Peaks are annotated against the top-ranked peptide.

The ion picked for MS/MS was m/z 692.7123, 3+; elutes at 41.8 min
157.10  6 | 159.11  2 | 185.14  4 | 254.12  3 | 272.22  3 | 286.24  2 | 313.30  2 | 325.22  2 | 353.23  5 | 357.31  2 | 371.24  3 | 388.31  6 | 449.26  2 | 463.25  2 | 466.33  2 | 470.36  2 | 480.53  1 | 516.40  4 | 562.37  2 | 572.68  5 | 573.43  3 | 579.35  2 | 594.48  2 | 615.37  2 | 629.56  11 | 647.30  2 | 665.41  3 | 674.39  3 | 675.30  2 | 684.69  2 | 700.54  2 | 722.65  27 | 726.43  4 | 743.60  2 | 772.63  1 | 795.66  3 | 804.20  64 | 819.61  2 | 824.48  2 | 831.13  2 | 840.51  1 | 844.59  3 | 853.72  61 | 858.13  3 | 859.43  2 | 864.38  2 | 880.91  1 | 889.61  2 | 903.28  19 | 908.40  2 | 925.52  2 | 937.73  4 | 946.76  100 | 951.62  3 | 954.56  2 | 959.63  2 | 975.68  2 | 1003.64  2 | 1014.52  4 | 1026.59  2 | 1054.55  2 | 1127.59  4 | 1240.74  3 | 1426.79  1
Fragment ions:
516.40,y8++
572.68,y9++ +L
629.56,y10++ +L
722.65,y11++ +W
804.20,y12++ +Y
853.72,y13++ +V
903.28,y14++ +V
946.76,y15++ +S
185.14,b2 +AL
272.22,b3 +S
371.24,b4 +V
819.61,b7 +VYW
951.62,b16++
1014.52,y8-NH3
1127.59,y9-NH3
1240.74,y10-NH3
844.59,y13-H2O++
937.73,y15-H2O++
254.12,b3-H2O
353.23,b4-H2O
Top candidate: ALSVVYWLLANETLD[+57.0215]RR (tentative); else ALSVVYWLLANE[+57.0215]TLDRR (doubtful)
Measured neutral mass: 2075.115 Da

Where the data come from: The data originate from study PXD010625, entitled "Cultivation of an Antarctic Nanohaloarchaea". The sample: run type: fraction series; organism: Candidatus Nanohaloarchaeum antarcticus with Halorubrum lacusprofundi (enrichment co-culture); material: cells (whole cell protein extract); extract: SDS-PAGE gel slice, in-gel trypsin digest; fraction: gel slice below 52 kDa. Enzyme: trypsin. The instrument used was Orbitrap Fusion Lumos. The fragment scans are low resolution (about ±0.5 m/z).